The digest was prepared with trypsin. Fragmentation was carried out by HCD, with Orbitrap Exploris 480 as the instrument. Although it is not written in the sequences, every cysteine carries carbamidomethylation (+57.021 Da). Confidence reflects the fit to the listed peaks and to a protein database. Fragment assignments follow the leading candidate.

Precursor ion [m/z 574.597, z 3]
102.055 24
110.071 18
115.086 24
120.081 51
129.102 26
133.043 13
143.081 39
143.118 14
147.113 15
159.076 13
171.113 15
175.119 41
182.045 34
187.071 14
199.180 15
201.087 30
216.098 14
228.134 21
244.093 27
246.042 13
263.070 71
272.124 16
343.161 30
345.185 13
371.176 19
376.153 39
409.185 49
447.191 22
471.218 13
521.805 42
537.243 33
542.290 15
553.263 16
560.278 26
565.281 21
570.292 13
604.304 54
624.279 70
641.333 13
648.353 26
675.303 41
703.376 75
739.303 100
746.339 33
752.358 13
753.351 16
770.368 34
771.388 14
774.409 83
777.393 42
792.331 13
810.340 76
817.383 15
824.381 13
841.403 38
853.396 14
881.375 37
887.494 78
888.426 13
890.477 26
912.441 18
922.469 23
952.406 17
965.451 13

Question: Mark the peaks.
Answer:
102.06 → imm E
175.12 → y1
228.13 → b3
272.12 → internal AEA
343.16 → internal NEV
345.19 → y3-CH4SO
409.19 → y3
471.22 → b5
537.24 → y4
542.29 → a6
553.26 → b6-NH3
560.28 → y5-CH4SO
570.29 → b6
624.28 → y5
675.30 → y6-CH4SO
739.30 → y6
746.34 → y7-CH4SO
752.36 → b8-H2O
770.37 → b8
792.33 → y7-H2O
810.34 → y7
817.38 → y8-CH4SO
824.38 → b9-NH3
841.40 → b9
881.38 → y8
912.44 → b10
952.41 → y9

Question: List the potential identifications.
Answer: GGINEVAEAAADSQSM[+15.9949]R
Confidence in the match: 99%
Next best: -
Probable co-eluting peptide: DM[+15.9949]LAVSDNLR [z=2] - b2 263.07, b3 376.15, b4 447.19, y5 604.30, y6 703.38, y7 774.41, y8 887.49